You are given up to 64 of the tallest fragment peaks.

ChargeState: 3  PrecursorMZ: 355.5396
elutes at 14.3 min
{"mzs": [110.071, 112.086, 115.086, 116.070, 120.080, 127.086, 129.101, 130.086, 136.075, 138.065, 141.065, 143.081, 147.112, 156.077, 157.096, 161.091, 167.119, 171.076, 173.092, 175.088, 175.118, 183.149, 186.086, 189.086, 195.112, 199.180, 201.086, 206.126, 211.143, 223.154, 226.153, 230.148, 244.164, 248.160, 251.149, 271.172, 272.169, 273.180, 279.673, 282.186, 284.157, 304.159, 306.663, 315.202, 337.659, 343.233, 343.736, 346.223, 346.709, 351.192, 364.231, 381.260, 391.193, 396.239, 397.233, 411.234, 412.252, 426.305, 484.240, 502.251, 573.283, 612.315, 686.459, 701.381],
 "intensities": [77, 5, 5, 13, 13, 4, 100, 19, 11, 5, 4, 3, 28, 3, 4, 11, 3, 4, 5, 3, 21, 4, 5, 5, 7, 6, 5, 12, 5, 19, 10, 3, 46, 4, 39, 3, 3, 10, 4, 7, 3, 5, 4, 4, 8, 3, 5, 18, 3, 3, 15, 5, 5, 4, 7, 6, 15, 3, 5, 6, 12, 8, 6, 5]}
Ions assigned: y1 at 147.11, y2 at 244.16, y4 at 502.25, y5 at 573.28, y6 at 701.38, y6 2+ at 351.19, b2 at 251.15, b3 at 364.23, b5 2+ at 282.19, b6 2+ at 346.71, b7 2+ at 411.23, y1-H2O at 129.10, y1-NH3 at 130.09, y2-H2O at 226.15, y4-H2O at 484.24, b3-H2O at 346.22, b5-H2O 2+ at 273.18, a2 at 223.15, int. AE-CO at 173.09, int. AE at 201.09, int. LIKA at 426.31, immonium H at 110.07
Shortlist:
#1 HLIKAEEPK - 99%
Modifications: none
Formula: C48H81N13O14
Monoisotopic mass: 1063.6026 Da
Precursor mass error: -5.3 ppm
Source protein: Large ribosomal subunit protein mL48 (MRPL48, Q96GC5)
Residues: 61-69
Taxon: Homo sapiens

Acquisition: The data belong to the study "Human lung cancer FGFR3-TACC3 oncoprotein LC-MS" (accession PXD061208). The sample under study is from Homo sapiens. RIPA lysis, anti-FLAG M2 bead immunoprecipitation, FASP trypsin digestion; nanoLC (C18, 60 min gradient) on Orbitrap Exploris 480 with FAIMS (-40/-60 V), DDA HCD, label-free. Conditions of this sample: strain: A549; material: cell lysate immunoprecipitate; extract: anti-FLAG immunoprecipitation. Proteolytic enzyme: trypsin. Instrument = Orbitrap Exploris 480; fragmentation = HCD.